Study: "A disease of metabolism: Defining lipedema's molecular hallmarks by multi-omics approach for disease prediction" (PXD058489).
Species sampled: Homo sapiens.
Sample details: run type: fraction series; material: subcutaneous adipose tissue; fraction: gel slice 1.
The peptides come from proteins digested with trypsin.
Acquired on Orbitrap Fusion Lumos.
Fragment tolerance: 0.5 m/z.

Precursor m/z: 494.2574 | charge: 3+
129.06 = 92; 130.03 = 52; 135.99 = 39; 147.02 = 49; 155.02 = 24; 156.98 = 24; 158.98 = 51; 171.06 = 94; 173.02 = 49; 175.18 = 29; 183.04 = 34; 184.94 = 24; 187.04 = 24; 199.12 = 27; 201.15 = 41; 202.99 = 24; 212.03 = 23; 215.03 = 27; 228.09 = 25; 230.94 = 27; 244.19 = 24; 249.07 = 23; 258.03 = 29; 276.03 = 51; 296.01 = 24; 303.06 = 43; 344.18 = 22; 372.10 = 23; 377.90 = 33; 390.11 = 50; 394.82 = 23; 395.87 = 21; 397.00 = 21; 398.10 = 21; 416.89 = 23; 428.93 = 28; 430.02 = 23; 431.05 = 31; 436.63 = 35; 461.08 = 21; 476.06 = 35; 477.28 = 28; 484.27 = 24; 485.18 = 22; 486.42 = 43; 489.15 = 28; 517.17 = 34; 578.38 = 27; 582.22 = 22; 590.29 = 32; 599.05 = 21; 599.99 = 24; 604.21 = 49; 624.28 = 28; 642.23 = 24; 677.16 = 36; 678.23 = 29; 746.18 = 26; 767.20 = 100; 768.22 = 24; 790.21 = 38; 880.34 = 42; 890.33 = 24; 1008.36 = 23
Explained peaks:
m/z 147.02: y1+ +K
m/z 390.11: y3+ +KD
m/z 489.15: y4+ +V
m/z 590.29: y5+ +T
m/z 677.16: y6+ +S
m/z 790.21: y7+ +L
m/z 201.15: b2+ +EA
m/z 461.08: b4+ +LM(+15.99)
m/z 129.06: y1-H2O+
m/z 372.10: y3-H2O+
m/z 173.02: a2+
m/z 296.01: b3-H2O+ or y5++
Putative peptide: EALM(+15.99)TELSTVKDK
Confidence: 0.99
Mods: oxidation on M4; Mass error: +0.9 ppm; Intensity explained: 23%; Bond coverage: 8 of 12; Organism: Homo sapiens; Order not fixed by the main ion series: E1-A2, L3-M4, T5-E6, K11-D12